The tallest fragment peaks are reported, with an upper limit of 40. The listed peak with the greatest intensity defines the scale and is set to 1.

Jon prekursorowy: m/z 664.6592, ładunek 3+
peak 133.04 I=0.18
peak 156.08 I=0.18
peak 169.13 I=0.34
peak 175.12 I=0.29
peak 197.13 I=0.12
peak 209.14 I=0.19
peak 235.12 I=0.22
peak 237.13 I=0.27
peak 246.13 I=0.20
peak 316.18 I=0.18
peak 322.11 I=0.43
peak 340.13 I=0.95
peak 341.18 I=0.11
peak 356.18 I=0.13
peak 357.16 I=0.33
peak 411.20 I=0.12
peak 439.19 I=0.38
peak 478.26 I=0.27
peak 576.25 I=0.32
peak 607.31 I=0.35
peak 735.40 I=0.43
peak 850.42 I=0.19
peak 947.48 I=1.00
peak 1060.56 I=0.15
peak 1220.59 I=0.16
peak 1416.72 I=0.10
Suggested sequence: SDHVHPVC[+57.0215]LPDKETTTR
Conf.: 0.99
Next best: none
Mods: carbamidomethylation on C8
Calculated monoisotopic mass: 1990.9531 Da
Error: +1.4 ppm
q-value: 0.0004
Organism: Equus caballus
Order not shown by the fragments: S1-H3, P6-V7
Matched peaks: 175.12 y1 +R | 478.26 y4 +TTT | 607.31 y5 +E | 735.40 y6 +K | 850.42 y7 +D | 947.48 y8 +P | 1060.56 y9 +L | 1220.59 y10 +C[+57.0215] | 1416.72 y12 +PV | 340.13 b3 +SDH | 439.19 b4 +V | 576.25 b5 +H | 322.11 b3-18 | 411.20 a4 | 169.13 internal PV-28 | 197.13 internal PV | 209.14 internal HV-28 | 235.12 internal HP | 237.13 internal HV | 341.18 internal PDK | 357.16 internal PVC[+57.0215] | 133.04 imm. C(cam)

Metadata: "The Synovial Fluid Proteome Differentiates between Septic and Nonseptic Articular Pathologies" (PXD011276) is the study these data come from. Sample species: Equus caballus. Synovial fluid treated with hyaluronidase, low-abundance proteins enriched with ProteoMiner beads, on-bead trypsin digestion with RapiGest; nano-LC C18 2 h gradient, Q Exactive HF positive DDA top12 HCD; Progenesis QI label-free quantification. Sample conditions: material: synovial fluid; health: osteoarthritis; extract: ProteoMiner low-abundance protein enrichment, on-bead tryptic digest. Cleavage enzyme: trypsin.